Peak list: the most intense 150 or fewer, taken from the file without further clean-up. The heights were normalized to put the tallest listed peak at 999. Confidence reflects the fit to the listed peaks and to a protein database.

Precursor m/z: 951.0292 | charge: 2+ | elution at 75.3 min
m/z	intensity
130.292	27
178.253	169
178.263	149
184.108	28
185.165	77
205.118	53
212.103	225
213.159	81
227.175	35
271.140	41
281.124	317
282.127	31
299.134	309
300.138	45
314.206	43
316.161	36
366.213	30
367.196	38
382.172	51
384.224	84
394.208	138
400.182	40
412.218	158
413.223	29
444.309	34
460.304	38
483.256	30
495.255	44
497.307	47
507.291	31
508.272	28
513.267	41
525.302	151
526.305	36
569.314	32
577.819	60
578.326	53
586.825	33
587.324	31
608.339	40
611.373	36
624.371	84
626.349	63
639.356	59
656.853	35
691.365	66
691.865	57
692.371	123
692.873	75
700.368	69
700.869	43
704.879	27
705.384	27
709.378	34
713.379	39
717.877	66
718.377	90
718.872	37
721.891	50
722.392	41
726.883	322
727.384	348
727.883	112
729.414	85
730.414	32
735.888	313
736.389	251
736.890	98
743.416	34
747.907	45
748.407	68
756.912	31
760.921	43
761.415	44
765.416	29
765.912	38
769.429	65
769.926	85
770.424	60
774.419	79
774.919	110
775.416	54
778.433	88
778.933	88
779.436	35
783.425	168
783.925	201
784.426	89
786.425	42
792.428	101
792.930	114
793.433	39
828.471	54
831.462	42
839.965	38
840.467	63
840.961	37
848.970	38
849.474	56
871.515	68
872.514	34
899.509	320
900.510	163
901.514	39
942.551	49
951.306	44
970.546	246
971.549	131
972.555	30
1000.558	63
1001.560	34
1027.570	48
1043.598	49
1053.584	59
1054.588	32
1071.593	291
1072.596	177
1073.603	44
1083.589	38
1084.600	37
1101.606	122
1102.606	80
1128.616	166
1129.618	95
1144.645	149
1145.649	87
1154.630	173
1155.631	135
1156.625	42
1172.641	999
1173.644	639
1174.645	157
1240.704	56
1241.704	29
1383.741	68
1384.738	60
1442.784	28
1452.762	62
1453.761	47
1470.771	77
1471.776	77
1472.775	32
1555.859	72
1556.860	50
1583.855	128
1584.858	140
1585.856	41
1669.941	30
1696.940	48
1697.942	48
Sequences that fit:
1. APSNLRFLATTPNSLLVS (0.99)
Modifications: none | Elemental formula: C85H141N23O26 | Calculated monoisotopic mass: 1900.0418 Da | Bonds covered: 11 of 17 | Taxon: Homo sapiens | Order not shown by the fragments: A1-L5, P12-N13, V17-S18
Labelled peaks:
184.11,internal PN-CO
185.17,internal LV-CO
205.12,y2+
212.10,internal PN
213.16,internal LV
227.18,internal LL
281.12,internal PSN-H2O
282.13,internal PSN-H2O isotope
299.13,internal PSN
300.14,internal PSN isotope
314.21,internal SLL
400.18,internal TPNS
412.22,internal PSNL
413.22,internal PSNL isotope
483.26,b5+
525.30,internal PNSLL
526.31,internal PNSLL isotope
577.82,b11-H2O++
578.33,b11-H2O++ isotope
586.83,b11++
587.32,b11++ isotope
624.37,internal PNSLLV
626.35,b12-H2O++
639.36,b6+
692.37,b13++
692.87,b13++ isotope
726.88,b14-H2O++
727.38,b14-H2O++ isotope
727.88,b14-H2O++ 2nd isotope
729.41,y7+
730.41,y7+ isotope
735.89,b14++
736.39,b14++ isotope
736.89,b14++ 2nd isotope
783.43,b15-H2O++
783.93,b15-H2O++ isotope
784.43,b15-H2O++ 2nd isotope
786.43,b7+
792.43,b15++
792.93,b15++ isotope
793.43,b15++ 2nd isotope
839.97,b16-H2O++
840.47,b16-NH3++
840.96,b16-NH3++ isotope
848.97,b16++
849.47,b16++ isotope
871.52,a8+
872.51,a8+ isotope
899.51,b8+
900.51,b8+ isotope
901.51,b8+ 2nd isotope
942.55,a9+
970.55,b9+
971.55,b9+ isotope
972.56,b9+ 2nd isotope
1043.60,a10+
1053.58,b10-H2O+
1054.59,b10-H2O+ isotope
1071.59,b10+
1072.60,b10+ isotope
1073.60,b10+ 2nd isotope
1144.65,a11+
1145.65,a11+ isotope
1154.63,b11-H2O+
1155.63,b11-H2O+ isotope
1156.63,b11-H2O+ 2nd isotope
1172.64,b11+
1173.64,b11+ isotope
1174.65,b11+ 2nd isotope
1383.74,b13+
1384.74,b13+ isotope
1452.76,b14-H2O+
1453.76,b14-H2O+ isotope
1470.77,b14+
1471.78,b14+ isotope
1472.78,b14+ 2nd isotope
1555.86,a15+
1556.86,a15+ isotope
1583.86,b15+
1584.86,b15+ isotope
1585.86,b15+ 2nd isotope
1696.94,b16+
1697.94,b16+ isotope

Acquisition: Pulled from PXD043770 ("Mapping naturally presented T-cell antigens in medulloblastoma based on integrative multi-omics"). The biological material was derived from Homo sapiens. Sample details: material: brain tumor tissue; clinical group: medulloblastoma; extract: HLA class II immunoprecipitation (Tü39 and L243). The workflow contained no protease digestion step. The mass spectrometer used was Orbitrap Fusion Lumos, with HCD as the fragmentation method.